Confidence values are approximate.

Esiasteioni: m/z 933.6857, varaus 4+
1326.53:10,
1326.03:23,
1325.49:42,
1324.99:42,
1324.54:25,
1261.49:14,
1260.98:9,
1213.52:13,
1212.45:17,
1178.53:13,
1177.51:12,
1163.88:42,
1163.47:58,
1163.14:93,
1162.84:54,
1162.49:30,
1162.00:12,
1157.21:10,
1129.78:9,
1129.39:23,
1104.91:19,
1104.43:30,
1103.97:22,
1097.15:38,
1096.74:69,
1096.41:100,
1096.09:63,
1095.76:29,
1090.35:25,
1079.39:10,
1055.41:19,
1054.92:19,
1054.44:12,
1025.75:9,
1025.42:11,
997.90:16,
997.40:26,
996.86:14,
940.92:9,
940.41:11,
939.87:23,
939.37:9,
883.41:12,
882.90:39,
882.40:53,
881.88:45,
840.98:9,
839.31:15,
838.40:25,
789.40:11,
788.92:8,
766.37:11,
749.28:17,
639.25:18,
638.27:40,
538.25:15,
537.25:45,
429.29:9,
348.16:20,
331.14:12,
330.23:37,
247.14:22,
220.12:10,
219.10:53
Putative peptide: FVTVPDRGPNGAPTDVDDDGEN[+0.9840]ERPFALPDYQAR
Confidence in the match: favoured, 65%
Next best: FVTVPDRGPN[+0.9840]GAPTDVDDDGENERPFALPDYQAR [outside chance, 20%]; other [outside chance, 15%]
Positional isomers that this scan does not fully resolve.
Protein's organism: Trichodesmium erythraeum
What each peak is for the leading candidate:
1326.53:10 ?,
1326.03:23 ?,
1325.49:42 y24^2,
1324.99:42 ?,
1324.54:25 ?,
1261.49:14 y22^2,
1260.98:9 ?,
1213.52:13 ?,
1212.45:17 y21^2,
1178.53:13 ?,
1177.51:12 y10,
1163.88:42 ?,
1163.47:58 ?,
1163.14:93 b32^3,
1162.84:54 ?,
1162.49:30 ?,
1162.00:12 y20^2,
1157.21:10 ?,
1129.78:9 ?,
1129.39:23 ?,
1104.91:19 ?,
1104.43:30 y19^2,
1103.97:22 ?,
1097.15:38 ?,
1096.74:69 ?,
1096.41:100 ?,
1096.09:63 y30^3,
1095.76:29 ?,
1090.35:25 ?,
1079.39:10 ?,
1055.41:19 ?,
1054.92:19 y18^2,
1054.44:12 ?,
1025.75:9 ?,
1025.42:11 y28^3,
997.90:16 ?,
997.40:26 y17^2,
996.86:14 ?,
940.92:9 ?,
940.41:11 ?,
939.87:23 ?,
939.37:9 ?,
883.41:12 ?,
882.90:39 ?,
882.40:53 y15^2,
881.88:45 ?,
840.98:9 ?,
839.31:15 ?,
838.40:25 ?,
789.40:11 y13^2,
788.92:8 ?,
766.37:11 ?,
749.28:17 y6,
639.25:18 ?,
638.27:40 ?,
538.25:15 y4 isotope,
537.25:45 y4,
429.29:9 b4-H2O,
348.16:20 b3,
331.14:12 ?,
330.23:37 b3-H2O or b6^2,
247.14:22 b2,
220.12:10 ?,
219.10:53 a2

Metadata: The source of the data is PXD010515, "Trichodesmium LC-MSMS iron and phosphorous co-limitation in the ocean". The sample derives from Trichodesmium erythraeum IMS101. Protease for the digest: trypsin. Spectrometer: Orbitrap Fusion. MS2 resolution: low (0.5 m/z tolerance).